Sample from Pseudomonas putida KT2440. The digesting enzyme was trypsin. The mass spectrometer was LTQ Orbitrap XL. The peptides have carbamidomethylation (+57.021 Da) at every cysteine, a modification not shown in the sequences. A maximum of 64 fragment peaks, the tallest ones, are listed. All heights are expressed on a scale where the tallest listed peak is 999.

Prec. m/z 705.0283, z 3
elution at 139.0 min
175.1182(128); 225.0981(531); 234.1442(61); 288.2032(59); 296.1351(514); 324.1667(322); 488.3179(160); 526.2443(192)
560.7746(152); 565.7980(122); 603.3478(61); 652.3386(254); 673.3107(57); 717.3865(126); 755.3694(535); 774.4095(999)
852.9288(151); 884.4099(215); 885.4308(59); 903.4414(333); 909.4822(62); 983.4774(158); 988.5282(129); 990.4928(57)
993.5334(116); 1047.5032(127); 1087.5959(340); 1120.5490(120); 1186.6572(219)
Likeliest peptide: GTHLDTVIGVHVEPFGGYSK, probability 0.85 or GTHLETVVGVHVEPFGGYSK, probability 0.05
The fragments do not clearly separate these candidates.
Theoretical neutral mass: 2112.0640 Da | Explained intensity: 39% | Residues whose order the peaks leave open: G1-T2, D5-V10, P14-Y18, S19-K20
Ion assignments, assuming the first: y2 at 234.1442, y7 at 755.3694, y8 at 884.4099, y9 at 983.4774, y10 at 1120.5490, y10(2+) at 560.7746, y16(2+) at 852.9288, y17(2+) at 909.4822, y18(3+) at 652.3386, b3 at 296.1351, b10 at 993.5334, b11(2+) at 565.7980